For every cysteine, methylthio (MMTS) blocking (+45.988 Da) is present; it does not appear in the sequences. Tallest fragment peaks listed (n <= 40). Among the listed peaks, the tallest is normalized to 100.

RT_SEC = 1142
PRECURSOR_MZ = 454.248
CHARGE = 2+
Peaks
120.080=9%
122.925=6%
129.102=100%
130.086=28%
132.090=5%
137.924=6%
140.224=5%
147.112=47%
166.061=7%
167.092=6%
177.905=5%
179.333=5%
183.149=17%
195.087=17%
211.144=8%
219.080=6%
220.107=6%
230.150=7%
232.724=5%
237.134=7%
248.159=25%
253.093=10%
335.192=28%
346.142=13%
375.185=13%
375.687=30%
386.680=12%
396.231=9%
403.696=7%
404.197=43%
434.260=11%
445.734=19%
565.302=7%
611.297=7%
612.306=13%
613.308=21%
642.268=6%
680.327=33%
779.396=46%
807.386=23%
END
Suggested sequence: KVDMVSTK (confidence 99%)
Modifications: none | Elemental formula: C38H70N10O13S | Calculated mass: 906.4845 Da | Intensity explained: 55% | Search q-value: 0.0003 | Precursor neutral mass: 906.481 Da | Order not shown by the fragments: none
Explained peaks: 129.102 y1-H2O, 147.112 y1, 779.396 y7, 680.327 y6, 335.192 y3, 130.086 y1-NH3, 248.159 y2, 445.734 prec-NH3²⁺, 346.142 internal-VDM, 434.260 y4, 211.144 b2-NH3, 565.302 y5, 230.150 y2-H2O

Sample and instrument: Source species: Marchantia polymorpha. Digest: trypsin. Mass spectrometer Orbitrap Exploris 480, fragmentation HCD.